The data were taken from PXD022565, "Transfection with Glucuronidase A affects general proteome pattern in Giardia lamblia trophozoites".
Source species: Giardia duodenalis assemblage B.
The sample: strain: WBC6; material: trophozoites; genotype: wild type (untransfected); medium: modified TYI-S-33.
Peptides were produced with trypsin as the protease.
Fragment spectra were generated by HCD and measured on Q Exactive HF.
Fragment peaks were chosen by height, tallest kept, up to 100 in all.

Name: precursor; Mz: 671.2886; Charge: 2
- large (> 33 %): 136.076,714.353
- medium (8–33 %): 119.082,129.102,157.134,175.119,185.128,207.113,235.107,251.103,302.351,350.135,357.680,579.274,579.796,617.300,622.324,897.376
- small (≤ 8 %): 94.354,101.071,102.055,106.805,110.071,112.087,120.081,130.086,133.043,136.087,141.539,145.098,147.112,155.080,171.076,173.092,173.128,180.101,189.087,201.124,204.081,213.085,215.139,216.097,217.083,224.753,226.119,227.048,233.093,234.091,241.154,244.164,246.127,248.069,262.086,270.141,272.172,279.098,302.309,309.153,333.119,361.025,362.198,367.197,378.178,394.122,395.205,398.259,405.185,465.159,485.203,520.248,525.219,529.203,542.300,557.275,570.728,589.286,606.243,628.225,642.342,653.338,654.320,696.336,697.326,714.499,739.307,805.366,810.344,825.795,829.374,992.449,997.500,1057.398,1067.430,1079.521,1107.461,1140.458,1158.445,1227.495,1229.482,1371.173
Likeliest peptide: YADYDPPGNSSR (confidence 99%)
PTMs: none | Elemental formula: C57H80N16O22 | Theoretical neutral mass: 1340.5633 Da | Error: -0.5 ppm | Matched intensity: 47% | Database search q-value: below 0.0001 | Observed mass: 1340.563 Da | Stretches of unproven order: Y1-A2, G8-S11
Assigned peaks: y_1 +R (175.119), y_5 (520.248), y_6 +P (617.300), y_6²⁺ (309.153), y_7 +P (714.353), y_7²⁺ (357.680), y_8 +D (829.374), y_9 +Y (992.449), y_10 +D (1107.461), b_2 +YA (235.107), b_3 +D (350.135), b_5 +YD (628.225), y_7-H2O (696.336), y_7-NH3 (697.326), a_2 (207.113), internal-PG (155.080), internal-DP (213.085), internal-DY-CO (251.103), internal-DY (279.098), internal-DYD (394.122), internal-ADYD (465.159), Imm-R-NH3 (112.087), Imm-Y (136.076)
Apparently also in the isolation window: IATC[+57.0215]SAC[+57.0215]PDGYK (2+), giving y_1 (147.112), b_2 (185.128), y_3 (367.197), y_5 (579.274), y_6 (739.307), y_7 (810.344), y_8 (897.376)